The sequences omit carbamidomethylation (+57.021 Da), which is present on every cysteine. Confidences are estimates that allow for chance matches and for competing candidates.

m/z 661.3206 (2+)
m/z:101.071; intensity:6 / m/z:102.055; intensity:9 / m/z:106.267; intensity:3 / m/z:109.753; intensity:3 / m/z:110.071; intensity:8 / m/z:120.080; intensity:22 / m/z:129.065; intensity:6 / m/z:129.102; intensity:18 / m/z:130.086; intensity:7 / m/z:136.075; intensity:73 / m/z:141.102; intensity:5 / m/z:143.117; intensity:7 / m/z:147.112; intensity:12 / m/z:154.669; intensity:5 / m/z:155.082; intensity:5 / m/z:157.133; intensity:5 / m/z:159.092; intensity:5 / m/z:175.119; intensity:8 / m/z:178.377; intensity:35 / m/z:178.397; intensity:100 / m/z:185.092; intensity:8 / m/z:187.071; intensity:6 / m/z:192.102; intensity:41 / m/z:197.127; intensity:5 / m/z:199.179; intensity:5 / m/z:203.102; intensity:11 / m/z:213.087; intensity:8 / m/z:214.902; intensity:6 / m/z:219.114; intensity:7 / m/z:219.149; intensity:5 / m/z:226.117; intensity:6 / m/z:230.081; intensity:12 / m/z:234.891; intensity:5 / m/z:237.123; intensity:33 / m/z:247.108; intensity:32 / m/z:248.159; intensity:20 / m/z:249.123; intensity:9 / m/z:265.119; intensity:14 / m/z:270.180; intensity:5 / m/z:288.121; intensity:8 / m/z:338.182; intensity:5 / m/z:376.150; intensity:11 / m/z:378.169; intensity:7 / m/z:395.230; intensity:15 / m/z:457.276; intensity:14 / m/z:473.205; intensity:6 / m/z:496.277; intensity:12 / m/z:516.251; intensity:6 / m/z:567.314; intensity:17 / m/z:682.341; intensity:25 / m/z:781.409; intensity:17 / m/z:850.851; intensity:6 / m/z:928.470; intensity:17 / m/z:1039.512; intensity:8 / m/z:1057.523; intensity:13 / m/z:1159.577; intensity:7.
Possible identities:
1. YTEFVDATFTK	99%
Precursor mass error: +2.2 ppm
Explained intensity: 52%
Taxon: Homo sapiens
Neutral mass: 1320.627 Da
Marked peaks:
E immonium: 102.055
F immonium: 120.080
y1-H2O: 129.102
y1-NH3: 130.086
Y immonium: 136.075
y1: 147.112
internal DA: 187.071
a2: 237.123
b2-H2O: 247.108
y2: 248.159
internal TF: 249.123
b2: 265.119
internal DAT: 288.121
b3-H2O: 376.150
y3: 395.230
y4: 496.277
y5: 567.314
y6: 682.341
y7: 781.409
y8: 928.470
y9-H2O: 1039.512
y9: 1057.523

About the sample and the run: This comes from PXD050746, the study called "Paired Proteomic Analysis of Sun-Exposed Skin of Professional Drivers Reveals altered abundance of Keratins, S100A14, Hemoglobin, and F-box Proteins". Species of origin: Homo sapiens. Facial skin collected by microdermabrasion-like sampling; bead-vortex lysis, RapiGest extraction, reduction, alkylation, trypsin digestion, desalting; nanoLC-MS/MS data-dependent acquisition on Orbitrap Fusion Lumos, label-free XIC quantitation in PatternLab V. Experimental condition: material: facial skin (microdermabrasion sample). Digestion: trypsin. MS2 spectra: HCD, acquired on Orbitrap Fusion Lumos.